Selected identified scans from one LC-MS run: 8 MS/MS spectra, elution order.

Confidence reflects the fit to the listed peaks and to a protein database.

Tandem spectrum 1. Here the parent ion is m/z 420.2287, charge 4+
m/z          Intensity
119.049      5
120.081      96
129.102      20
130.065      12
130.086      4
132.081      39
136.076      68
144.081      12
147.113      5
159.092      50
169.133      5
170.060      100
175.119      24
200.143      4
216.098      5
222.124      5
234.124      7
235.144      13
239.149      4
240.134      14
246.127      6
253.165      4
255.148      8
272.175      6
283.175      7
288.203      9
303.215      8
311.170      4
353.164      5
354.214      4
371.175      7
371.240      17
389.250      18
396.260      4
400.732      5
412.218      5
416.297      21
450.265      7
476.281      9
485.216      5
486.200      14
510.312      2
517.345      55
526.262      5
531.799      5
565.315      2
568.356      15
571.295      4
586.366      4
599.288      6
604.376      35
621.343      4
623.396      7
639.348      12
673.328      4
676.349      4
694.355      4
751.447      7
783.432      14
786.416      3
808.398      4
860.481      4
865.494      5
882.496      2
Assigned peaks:
120.081  b2-H2O++
136.076  immonium Y
175.119  y1
239.149  b2-H2O
240.134  b2-NH3
354.214  y3-NH3
371.175  b3-NH3
371.240  y3
400.732  y6++
450.265  y7++
485.216  b4-H2O
486.200  b4-NH3
510.312  y4-NH3
531.799  y8++
599.288  b5-NH3
623.396  y5-NH3
783.432  y6-NH3
882.496  y7-NH3
Candidate: QKMDLYVC[Carbamidomethyl]LRPVR (confidence 90%)
Modifications: carbamidomethylation on C8; Formula: C73H124N22O19S2; Precursor error: +0.1 ppm; Share of listed intensity explained: 35%; Bonds covered: 5 of 12; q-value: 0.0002

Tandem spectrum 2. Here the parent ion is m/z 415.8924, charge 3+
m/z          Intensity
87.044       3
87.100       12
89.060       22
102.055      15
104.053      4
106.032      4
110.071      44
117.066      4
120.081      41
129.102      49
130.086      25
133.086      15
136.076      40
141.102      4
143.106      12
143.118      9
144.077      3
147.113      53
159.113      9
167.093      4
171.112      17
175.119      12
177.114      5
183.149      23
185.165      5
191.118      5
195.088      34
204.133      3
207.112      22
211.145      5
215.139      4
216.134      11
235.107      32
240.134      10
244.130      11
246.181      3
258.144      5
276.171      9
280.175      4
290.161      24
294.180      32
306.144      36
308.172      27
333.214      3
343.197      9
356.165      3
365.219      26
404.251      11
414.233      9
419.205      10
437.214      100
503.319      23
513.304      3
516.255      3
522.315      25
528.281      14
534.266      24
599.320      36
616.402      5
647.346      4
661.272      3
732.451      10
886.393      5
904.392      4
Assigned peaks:
102.055  immonium E
110.071  immonium H
120.081  immonium F
129.102  y1-H2O
130.086  y1-NH3
136.076  immonium Y
143.118  int GI-CO
147.113  y1
167.093  a2
171.112  int GI
183.149  int PI-CO
195.088  b2
207.112  int AY-CO
211.145  int PI
235.107  int AY
276.171  y2-H2O
280.175  a3
290.161  b3-H2O
294.180  y2
306.144  int AYA
308.172  b3
365.219  y3
419.205  b4-H2O
437.214  b4
516.255  b5-H2O
528.281  y4
534.266  b5
599.320  y5
647.346  b6
Candidate: HGIEPIAYAFK (confidence 99%)
Modifications: none; Formula: C60H88N14O15; Precursor error: +0.0 ppm; Share of listed intensity explained: 73%; Bonds covered: 9 of 10; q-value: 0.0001

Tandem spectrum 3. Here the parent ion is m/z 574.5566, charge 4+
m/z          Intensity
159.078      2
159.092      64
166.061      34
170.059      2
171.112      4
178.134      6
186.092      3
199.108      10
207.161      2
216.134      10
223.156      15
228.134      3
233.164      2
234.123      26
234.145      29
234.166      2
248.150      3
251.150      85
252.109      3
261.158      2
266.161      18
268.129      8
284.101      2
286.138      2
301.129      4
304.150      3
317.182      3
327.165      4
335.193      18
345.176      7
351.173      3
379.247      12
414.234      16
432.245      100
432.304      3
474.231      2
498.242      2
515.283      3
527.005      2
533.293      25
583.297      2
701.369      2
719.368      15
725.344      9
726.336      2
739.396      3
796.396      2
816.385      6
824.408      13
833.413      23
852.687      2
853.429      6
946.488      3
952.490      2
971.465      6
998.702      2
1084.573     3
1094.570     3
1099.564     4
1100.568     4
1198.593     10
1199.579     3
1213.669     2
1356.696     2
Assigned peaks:
171.112  int TP-CO
199.108  int TP
216.134  y2-H2O
223.156  a2
228.134  int IN
233.164  int FI-CO
234.145  y2
251.150  b2
252.109  int HN
261.158  int FI
266.161  int HK
268.129  int PTS-H2O
286.138  int PTS
301.129  int NW
317.182  y3-H2O
335.193  y3
379.247  b3
414.234  y4-H2O
432.245  y4
474.231  int PGYGV
498.242  int HNVF
515.283  y5-H2O
533.293  y5
719.368  y6
816.385  y7-NH3
833.413  y7
Candidate: IHKPGYGVHNVFINWTPTSK (confidence 90%)
Modifications: none; Formula: C108H159N29O27; Precursor error: +0.6 ppm; Share of listed intensity explained: 62%; Bonds covered: 8 of 19; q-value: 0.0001

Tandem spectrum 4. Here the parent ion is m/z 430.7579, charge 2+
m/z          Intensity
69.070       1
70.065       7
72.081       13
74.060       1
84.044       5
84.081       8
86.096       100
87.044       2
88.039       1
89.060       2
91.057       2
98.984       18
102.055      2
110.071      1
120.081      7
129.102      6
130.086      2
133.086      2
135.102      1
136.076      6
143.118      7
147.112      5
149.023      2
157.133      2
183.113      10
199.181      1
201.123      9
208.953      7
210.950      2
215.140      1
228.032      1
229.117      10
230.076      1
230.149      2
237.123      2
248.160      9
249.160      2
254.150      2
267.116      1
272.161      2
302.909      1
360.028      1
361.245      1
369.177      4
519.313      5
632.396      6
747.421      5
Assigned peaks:
74.060  immonium T
84.081  immonium K-NH3
86.096  immonium L/I
88.039  immonium D
129.102  y1-H2O
130.086  y1-NH3
147.112  y1
201.123  a2
215.140  int LT
229.117  b2
230.149  y2-H2O
248.160  y2
254.150  int LSA-H2O
272.161  int LSA
361.245  y3
519.313  y5
632.396  y6
747.421  y7
Candidate: LDLSALTK (confidence 99%)
Modifications: none; Formula: C38H69N9O13; Precursor error: -0.3 ppm; Share of listed intensity explained: 61%; Bonds covered: 6 of 7; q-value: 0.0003

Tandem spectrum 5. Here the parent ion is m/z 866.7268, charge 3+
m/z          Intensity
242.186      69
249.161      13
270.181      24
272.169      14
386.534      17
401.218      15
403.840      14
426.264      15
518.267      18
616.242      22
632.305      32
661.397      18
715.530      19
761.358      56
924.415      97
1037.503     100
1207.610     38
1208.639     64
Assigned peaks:
518.267  y5
616.242  b6
632.305  y6
761.358  y7
924.415  y8
1037.503  y9
1207.610  y11
Candidate: AC[Carbamidomethyl]NNGVSEGC[Carbamidomethyl]TQLGIIYENGQGTR (confidence 90%)
Modifications: carbamidomethylation on C2 and carbamidomethylation on C10; Formula: C104H168N34O40S2; Precursor error: -0.5 ppm; Share of listed intensity explained: 56%; Bonds covered: 7 of 23; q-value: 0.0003

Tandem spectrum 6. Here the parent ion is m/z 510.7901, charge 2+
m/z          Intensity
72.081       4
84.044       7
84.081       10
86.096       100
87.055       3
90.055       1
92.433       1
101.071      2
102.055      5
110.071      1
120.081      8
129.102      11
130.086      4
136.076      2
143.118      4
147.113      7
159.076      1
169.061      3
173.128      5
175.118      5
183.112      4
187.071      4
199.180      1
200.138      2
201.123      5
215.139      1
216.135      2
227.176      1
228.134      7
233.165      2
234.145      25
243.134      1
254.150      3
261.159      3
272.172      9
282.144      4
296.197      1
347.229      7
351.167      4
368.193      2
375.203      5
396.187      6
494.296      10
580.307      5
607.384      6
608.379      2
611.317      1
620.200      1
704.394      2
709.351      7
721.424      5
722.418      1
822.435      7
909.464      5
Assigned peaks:
84.044  immonium E-H2O
84.081  immonium K-NH3
86.096  immonium L/I
87.055  immonium N
102.055  a1
120.081  immonium F
129.102  y1-H2O
130.086  y1-NH3
147.113  y1
159.076  a2
169.061  b2-H2O
173.128  int IS-CO
183.112  int IS-H2O
187.071  b2
200.138  int LN-CO
201.123  int IS
216.135  y2-H2O
228.134  int LN
233.165  int LF-CO
234.145  y2
261.159  int LF
282.144  b3-H2O
347.229  y3
375.203  int NLF
396.187  b4-H2O
494.296  y4
607.384  y5
704.394  y6-NH3
721.424  y6
Candidate: EGLNLFISK (confidence 99%)
Modifications: none; Formula: C47H77N11O14; Precursor error: +0.5 ppm; Share of listed intensity explained: 78%; Bonds covered: 7 of 8; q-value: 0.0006

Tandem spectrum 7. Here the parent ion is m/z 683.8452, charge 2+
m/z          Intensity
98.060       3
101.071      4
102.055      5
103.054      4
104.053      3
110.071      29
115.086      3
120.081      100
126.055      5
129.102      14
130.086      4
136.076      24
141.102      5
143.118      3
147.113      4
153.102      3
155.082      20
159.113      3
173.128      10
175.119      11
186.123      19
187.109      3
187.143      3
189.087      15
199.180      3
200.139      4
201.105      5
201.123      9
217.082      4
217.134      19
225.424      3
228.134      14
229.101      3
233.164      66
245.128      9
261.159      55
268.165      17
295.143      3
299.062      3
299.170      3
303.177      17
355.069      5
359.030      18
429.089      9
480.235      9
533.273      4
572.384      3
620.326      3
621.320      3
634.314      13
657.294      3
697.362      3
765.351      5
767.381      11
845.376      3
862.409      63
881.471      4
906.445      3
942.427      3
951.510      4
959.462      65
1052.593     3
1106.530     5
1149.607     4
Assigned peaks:
101.071  immonium Q
102.055  immonium E
104.053  immonium M
120.081  immonium F
175.119  y1
201.105  int PM-CO
217.134  int FP-CO
229.101  int PM
233.164  a2
245.128  int FP
261.159  b2
295.143  int FF
303.177  y2
480.235  y8++
634.314  y5
657.294  int PPMTTE
765.351  y6
845.376  y7-NH3
862.409  y7
942.427  y8-NH3
959.462  y8
1106.530  y9
Candidate: LFFPPMTTEQR (confidence 99%)
Modifications: none; Formula: C63H95N15O17S; Precursor error: +0.5 ppm; Share of listed intensity explained: 60%; Bonds covered: 7 of 10; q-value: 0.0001

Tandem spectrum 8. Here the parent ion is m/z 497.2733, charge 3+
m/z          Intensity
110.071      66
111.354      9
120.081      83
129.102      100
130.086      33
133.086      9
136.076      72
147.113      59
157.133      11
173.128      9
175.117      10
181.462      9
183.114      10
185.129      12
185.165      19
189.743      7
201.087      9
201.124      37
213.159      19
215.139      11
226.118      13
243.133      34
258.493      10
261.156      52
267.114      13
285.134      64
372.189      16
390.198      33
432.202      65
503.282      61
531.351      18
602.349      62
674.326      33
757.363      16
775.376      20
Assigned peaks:
110.071  immonium H
120.081  immonium F
129.102  y1-H2O
130.086  y1-NH3
147.113  y1
185.165  int IV-CO
213.159  int IV
215.139  int TI
243.133  int IE
261.156  y2
285.134  b2
372.189  y3-H2O
390.198  y3
432.202  b3
503.282  y4
602.349  y5
674.326  b5
757.363  b6-H2O
775.376  b6
Candidate: FHFIETIVLENK (confidence 99%)
Modifications: none; Formula: C71H108N16O19; Precursor error: +0.3 ppm; Share of listed intensity explained: 77%; Bonds covered: 9 of 11; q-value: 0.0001

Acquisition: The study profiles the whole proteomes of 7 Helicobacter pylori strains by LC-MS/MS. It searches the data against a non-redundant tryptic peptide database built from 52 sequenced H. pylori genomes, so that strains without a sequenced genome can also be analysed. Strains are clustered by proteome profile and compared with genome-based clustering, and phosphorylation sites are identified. The sample: organism: Helicobacter pylori. Digest: trypsin.